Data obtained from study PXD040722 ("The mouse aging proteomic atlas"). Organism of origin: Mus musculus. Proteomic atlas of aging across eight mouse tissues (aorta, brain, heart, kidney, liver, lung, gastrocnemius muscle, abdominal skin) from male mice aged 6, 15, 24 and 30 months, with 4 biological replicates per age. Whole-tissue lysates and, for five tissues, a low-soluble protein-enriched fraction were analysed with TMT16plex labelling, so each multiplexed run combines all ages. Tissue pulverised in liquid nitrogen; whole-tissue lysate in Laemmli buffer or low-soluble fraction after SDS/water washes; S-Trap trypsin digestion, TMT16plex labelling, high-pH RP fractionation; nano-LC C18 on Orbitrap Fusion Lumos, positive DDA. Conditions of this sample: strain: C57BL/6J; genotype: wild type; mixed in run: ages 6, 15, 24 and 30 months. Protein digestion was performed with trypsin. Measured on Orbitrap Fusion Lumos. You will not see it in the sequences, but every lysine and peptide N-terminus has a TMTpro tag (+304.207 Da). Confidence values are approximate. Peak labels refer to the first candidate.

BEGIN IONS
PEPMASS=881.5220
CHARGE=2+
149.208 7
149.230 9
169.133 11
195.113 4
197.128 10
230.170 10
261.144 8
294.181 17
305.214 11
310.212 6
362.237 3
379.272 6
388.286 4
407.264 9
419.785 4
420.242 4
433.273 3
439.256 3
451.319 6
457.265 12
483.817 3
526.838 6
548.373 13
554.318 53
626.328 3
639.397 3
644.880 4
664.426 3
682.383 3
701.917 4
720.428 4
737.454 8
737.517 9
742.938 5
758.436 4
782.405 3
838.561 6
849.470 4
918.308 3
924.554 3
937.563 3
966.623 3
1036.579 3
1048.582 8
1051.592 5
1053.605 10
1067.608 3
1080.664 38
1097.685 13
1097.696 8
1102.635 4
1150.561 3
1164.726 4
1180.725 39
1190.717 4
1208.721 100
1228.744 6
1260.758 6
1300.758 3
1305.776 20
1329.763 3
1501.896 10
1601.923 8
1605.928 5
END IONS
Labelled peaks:
m/z 261.144: y2 +LE
m/z 457.265: y4 +PV
m/z 554.318: y5 +P
m/z 682.383: y6 +Q
m/z 737.517: b1 +K
m/z 838.561: b2 +T
m/z 966.623: b3 +Q
m/z 1080.664: b4 +N
m/z 1208.721: b5 +Q
m/z 1305.776: b6 +P
m/z 701.917: b7^2 +P
m/z 1501.896: b8 +V
m/z 439.256: y4-H2O
m/z 1190.717: b5-H2O
m/z 644.880: b6-NH3^2
m/z 742.938: b8-NH3^2
m/z 1180.725: a5
m/z 169.133: internal-PV-CO
m/z 195.113: internal-PP
m/z 197.128: internal-PV
m/z 294.181: internal-PPV
m/z 310.212: internal-PVL
m/z 407.264: internal-PPVL
m/z 305.214: cleaved tag
Best hit: KTQNQPPVLE - 99%
Chemical formula: C66[13C]14H134N16[15N]4O23
Mass error: +0.7 ppm
Matched intensity: 65%
Species: Mus musculus
Cleavage: one end was not made by the enzyme
Residues whose order the peaks leave open: L9-E10